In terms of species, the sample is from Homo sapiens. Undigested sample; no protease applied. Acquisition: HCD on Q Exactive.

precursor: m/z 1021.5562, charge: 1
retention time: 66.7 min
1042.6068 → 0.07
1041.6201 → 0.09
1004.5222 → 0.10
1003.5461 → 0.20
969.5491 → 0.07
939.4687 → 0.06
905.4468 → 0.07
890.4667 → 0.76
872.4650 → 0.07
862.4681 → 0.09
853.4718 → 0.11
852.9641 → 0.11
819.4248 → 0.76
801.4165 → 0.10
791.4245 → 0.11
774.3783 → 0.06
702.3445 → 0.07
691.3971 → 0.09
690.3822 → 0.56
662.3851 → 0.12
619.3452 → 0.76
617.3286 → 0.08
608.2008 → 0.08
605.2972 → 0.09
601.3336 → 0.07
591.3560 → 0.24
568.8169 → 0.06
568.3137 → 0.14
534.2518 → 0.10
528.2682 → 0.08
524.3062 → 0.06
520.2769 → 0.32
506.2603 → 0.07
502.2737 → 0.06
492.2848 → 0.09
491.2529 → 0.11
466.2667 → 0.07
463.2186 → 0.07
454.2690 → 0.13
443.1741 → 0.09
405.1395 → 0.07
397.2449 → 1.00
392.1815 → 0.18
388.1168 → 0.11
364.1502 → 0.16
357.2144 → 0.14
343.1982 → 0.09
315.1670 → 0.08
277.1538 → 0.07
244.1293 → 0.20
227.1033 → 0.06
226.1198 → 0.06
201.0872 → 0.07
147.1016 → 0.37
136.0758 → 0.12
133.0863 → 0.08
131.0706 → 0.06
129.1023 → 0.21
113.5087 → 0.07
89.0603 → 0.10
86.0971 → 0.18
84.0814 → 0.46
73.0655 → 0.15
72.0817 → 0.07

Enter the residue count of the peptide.
9 amino acid residues.

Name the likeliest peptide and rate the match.
KDLYVAEAL [very strong]

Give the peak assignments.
{"imm. V": 72.0817, "imm. K-NH3": 84.0814, "imm. L/I": 86.0971, "imm. Y": 136.0758, "internal AE": 201.0872, "b2": 244.1293, "internal LY": 277.1538, "b3": 357.2144, "internal DLY": 392.1815, "internal YVAE": 463.2186, "internal DLYV": 491.2529, "a4": 492.2848, "b4": 520.2769, "b5-H2O": 601.3336, "b5": 619.3452, "a6": 662.3851, "b6": 690.3822, "b7-H2O": 801.4165, "b7": 819.4248, "a8": 862.4681, "b8": 890.4667, "p-H2O": 1003.5461, "p-NH3": 1004.5222}

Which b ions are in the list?
b2, b3, b4, b5, b6, b7 and b8.